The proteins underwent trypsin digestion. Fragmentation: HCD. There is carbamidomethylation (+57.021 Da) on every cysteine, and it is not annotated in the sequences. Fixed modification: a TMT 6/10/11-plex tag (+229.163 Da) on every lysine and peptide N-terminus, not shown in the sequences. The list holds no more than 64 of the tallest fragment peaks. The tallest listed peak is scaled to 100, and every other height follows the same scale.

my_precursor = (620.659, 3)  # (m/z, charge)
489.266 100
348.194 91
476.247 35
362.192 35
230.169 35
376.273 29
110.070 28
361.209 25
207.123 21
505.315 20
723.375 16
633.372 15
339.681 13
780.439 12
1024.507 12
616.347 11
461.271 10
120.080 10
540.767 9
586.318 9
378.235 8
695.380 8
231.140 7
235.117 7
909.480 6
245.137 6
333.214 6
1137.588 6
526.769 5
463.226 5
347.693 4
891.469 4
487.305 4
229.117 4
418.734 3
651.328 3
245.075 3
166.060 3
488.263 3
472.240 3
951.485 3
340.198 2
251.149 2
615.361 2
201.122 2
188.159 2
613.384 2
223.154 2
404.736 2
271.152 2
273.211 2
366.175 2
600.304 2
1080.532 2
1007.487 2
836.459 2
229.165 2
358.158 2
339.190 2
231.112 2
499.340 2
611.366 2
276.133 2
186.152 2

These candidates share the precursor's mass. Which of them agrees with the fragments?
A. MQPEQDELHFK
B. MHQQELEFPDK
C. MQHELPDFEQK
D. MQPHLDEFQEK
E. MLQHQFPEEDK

Result: D, MQPHLDEFQEK. Matched fragment ions of the b and y series: 4 for A, 2 for B, 7 for C, 18 for D and 2 for E.

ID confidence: 99%
Peak identities: 110.070 imm(H); 120.080 imm(F); 201.122 internal LD-CO; 207.123 internal PH-CO; 223.154 internal HL-CO; 229.117 internal LD; 230.169 whole tag; 235.117 internal PH; 245.075 internal DE; 251.149 internal HL; 276.133 internal FQ; 333.214 a(1); 358.158 internal LDE; 361.209 b(1); 362.192 b(4)^2; 366.175 internal HLD; 376.273 y(1); 418.734 b(5)^2; 461.271 a(2); 463.226 internal PHLD; 472.240 b(2)-NH3; 476.247 b(6)^2; 487.305 y(2)-H2O; 489.266 b(2); 505.315 y(2); 540.767 b(7)^2; 586.318 b(3); 615.361 y(3)-H2O; 616.347 y(3)-NH3; 633.372 y(3); 695.380 a(4); 723.375 b(4); 780.439 y(4); 836.459 b(5); 891.469 y(5)-H2O; 909.480 y(5); 951.485 b(6); 1007.487 y(6)-NH3; 1024.507 y(6); 1080.532 b(7); 1137.588 y(7)